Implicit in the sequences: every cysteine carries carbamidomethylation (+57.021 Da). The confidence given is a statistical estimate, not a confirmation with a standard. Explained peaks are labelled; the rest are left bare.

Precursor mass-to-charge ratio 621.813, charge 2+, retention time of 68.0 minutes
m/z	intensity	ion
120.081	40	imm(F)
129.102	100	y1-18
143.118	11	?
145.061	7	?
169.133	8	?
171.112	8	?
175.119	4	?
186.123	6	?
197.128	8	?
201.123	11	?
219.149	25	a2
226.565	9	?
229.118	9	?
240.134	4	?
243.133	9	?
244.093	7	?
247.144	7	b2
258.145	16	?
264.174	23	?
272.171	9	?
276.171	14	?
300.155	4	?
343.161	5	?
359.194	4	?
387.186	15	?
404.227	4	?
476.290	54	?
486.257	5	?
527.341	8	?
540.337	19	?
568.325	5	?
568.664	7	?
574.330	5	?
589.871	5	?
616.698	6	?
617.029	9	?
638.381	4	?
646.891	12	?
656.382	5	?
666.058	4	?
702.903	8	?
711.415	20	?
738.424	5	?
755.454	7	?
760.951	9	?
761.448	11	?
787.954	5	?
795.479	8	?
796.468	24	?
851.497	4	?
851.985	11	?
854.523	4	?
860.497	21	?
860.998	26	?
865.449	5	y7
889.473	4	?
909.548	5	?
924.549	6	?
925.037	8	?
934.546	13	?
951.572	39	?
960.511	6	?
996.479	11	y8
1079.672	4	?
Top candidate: FVMDVNNIYK - 60%; else something unlisted - 40%
Precursor neutral mass: 1241.611 Da

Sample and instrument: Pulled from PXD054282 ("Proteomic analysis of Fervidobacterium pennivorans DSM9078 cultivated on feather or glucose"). Derived from Fervidobacterium pennivorans DSM 9078. Digestion was done with trypsin. The measurements were made on Orbitrap Exploris 480.